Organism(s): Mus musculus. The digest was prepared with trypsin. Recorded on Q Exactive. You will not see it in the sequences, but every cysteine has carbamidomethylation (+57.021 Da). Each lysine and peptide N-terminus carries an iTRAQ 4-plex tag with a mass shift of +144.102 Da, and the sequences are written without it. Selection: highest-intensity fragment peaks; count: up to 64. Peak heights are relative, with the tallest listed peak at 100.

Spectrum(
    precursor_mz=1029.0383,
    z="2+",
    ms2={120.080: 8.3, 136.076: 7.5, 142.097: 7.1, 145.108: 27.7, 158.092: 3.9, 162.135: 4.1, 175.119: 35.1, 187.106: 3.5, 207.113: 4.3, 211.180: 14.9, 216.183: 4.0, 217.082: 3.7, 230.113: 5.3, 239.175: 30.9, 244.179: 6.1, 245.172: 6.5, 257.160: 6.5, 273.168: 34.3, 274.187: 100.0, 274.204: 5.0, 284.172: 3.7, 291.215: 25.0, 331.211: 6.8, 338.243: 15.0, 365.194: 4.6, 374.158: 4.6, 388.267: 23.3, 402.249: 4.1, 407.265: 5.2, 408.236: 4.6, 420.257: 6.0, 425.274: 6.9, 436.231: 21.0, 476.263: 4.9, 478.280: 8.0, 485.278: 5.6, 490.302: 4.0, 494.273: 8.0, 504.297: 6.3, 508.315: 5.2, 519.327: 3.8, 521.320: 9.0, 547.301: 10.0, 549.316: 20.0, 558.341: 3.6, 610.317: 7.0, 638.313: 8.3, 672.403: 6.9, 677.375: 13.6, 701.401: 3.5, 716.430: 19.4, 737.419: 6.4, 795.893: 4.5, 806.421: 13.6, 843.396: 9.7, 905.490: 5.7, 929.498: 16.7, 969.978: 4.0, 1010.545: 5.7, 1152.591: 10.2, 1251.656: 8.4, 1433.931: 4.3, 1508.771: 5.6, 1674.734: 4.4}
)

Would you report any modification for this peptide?
None to report.

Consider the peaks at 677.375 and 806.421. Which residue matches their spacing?
The interval measures 129.046 and matches glutamate (E), residue mass 129.043.

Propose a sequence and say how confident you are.
QYLQEVGYTDTILDVR - almost certain, 99%

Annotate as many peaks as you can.
y1 at 175.119 | y2 at 274.187 | y6 at 716.430 | y10 at 1152.591 | y11 at 1251.656 | y13 at 1508.771 | b1 at 273.168 | b2 at 436.231 | b3 at 549.316 | b4 at 677.375 | b5 at 806.421 | b6 at 905.490 | y1-NH3 at 158.092 | y2-NH3 at 257.160 | a1 at 245.172 | a2 at 408.236 | a3 at 521.320 | TD internal at 217.082 | Y immonium at 136.076 | intact tag at 145.108

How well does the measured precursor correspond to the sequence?
The error is +1.1 ppm, given a calculated m/z of 1029.0372.